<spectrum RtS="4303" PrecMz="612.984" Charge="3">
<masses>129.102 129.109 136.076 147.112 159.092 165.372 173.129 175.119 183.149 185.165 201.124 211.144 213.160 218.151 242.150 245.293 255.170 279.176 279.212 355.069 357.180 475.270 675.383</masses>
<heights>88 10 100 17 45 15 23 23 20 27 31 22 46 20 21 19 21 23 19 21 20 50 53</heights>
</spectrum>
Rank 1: LVIQDTYDDVSLWAAK
How sure: 0.90
Close rivals: nothing close
Modified residues: none
Theoretical neutral mass: 1835.9305 Da
Bonds covered: 5 of 15
Protein match: Glucosamine-6-phosphate isomerase (RRG08_039607, A0AAE1DZS0)
Protein positions: 3-18
Species: Elysia crispata
Residues whose order the peaks leave open: L1-V2, I3-V10, S11-L12, W13-A14
Interpreted peaks:
129.102	y1-H2O+
136.076	immonium Y
147.112	y1+
159.092	immonium W
185.165	a2+
201.124	y2-NH3+
213.160	b2+
218.151	y2+
242.150	int(IQ)
357.180	int(IQD)
475.270	y4+
675.383	y6+

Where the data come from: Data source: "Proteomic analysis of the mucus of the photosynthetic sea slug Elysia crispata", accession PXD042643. The sample originates from Elysia crispata. Recorded for this sample: material: mucus; time: adult. Proteolysis was carried out with trypsin. Fragmentation: HCD; instrument: Q Exactive.